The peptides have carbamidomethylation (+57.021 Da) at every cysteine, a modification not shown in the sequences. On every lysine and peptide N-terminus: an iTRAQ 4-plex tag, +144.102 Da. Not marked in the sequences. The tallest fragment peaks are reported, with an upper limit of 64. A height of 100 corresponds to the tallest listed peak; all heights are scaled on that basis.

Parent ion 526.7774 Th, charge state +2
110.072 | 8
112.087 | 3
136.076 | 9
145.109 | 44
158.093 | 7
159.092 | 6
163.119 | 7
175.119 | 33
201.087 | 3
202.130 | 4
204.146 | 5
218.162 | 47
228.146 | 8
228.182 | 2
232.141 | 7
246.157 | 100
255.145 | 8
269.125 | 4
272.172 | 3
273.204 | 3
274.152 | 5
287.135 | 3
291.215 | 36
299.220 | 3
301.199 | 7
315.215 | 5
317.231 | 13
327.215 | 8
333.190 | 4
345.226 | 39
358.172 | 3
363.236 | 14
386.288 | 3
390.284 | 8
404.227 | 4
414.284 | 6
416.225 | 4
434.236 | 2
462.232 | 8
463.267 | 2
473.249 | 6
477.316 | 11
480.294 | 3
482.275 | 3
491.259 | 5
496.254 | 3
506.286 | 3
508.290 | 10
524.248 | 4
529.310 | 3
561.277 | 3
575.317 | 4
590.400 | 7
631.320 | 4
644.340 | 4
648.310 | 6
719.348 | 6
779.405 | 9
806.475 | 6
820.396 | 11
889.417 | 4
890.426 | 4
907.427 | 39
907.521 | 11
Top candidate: ESYIGSPR, 99%
PTMs: only the fixed ones; Theoretical neutral mass: 1051.5420 Da; Share of listed intensity explained: 37%; Observed mass: 1051.540 Da; Stretches of unproven order: S2-Y3, G5-S6
Ion assignments:
- 175.119: y1
- 272.172: y2
- 416.225: y4
- 529.310: y5
- 779.405: y7
- 274.152: b1
- 524.248: b3
- 158.093: y1-NH3
- 255.145: y2-NH3
- 246.157: a1
- 333.190: a2
- 496.254: a3
- 112.087: immonium R-NH3
- 136.076: immonium Y
- 145.109: whole tag

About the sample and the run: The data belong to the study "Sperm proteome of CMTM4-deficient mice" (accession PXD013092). Origin (species): Mus musculus. Sample conditions: material: sperm; itraq mix: Cmtm4 knockout and wild type. Protease for the digest: trypsin. MS/MS acquired on Q Exactive.